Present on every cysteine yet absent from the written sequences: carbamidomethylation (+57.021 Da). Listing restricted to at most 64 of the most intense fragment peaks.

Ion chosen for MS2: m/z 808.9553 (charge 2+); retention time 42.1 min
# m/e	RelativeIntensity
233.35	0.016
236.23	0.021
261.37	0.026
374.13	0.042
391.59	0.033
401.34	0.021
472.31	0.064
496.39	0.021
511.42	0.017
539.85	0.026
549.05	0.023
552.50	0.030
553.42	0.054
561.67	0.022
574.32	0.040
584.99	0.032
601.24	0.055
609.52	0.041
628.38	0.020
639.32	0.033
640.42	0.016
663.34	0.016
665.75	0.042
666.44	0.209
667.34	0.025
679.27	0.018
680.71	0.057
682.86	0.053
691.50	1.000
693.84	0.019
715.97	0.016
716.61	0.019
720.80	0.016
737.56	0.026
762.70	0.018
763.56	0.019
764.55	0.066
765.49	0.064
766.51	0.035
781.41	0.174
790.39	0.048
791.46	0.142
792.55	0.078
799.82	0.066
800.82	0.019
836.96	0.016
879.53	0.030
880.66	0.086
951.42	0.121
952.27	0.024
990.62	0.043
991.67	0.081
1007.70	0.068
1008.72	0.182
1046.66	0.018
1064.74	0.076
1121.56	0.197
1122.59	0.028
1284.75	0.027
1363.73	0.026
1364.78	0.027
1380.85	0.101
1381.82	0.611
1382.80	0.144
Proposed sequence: TK[Label:13C(6)]PYIQVDIGGGQTK[Label:13C(6)] [very high, 99%]
Modified residues: a heavy SILAC label on K2 and a heavy SILAC label on K15 | Bonds covered: 7 of 14 | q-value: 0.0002 | Source protein: Endoplasmic reticulum chaperone BiP (Hspa5, P20029) | Position in protein: 125-139
Fragment annotation: 691.50 (y13(2+)); 1381.82 (y13); 666.44 (y7); 1121.56 (y11 or b10); 1008.72 (y10); 781.41 (y8); 1382.80 (y13 13C); 951.42 (b8); 880.66 (y9); 991.67 (y10-17); 1064.74 (b9); 764.55 (y8-17); 553.42 (y6); 990.62 (y10-18); 609.52 (b5); 1284.75 (y12); 1364.78 (y13-17); 737.56 (b6); 667.34 (y7 13C); 952.27 (b8 13C); 1046.66 (b9-18)

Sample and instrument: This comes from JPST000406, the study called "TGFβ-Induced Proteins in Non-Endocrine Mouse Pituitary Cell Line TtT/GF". Material from Mus musculus was analysed. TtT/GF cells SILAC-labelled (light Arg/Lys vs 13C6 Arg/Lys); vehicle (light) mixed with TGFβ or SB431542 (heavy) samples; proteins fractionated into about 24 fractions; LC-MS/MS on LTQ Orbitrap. Sample details: strain: TtT/GF; material: cultured cells; silac mix: vehicle (light) and SB431542 TGFβ receptor I inhibitor (heavy); fraction: fraction 17. Peptides were generated by digestion with trypsin. Mass spectrometer: LTQ Orbitrap. Fragment tolerance: 0.5 m/z.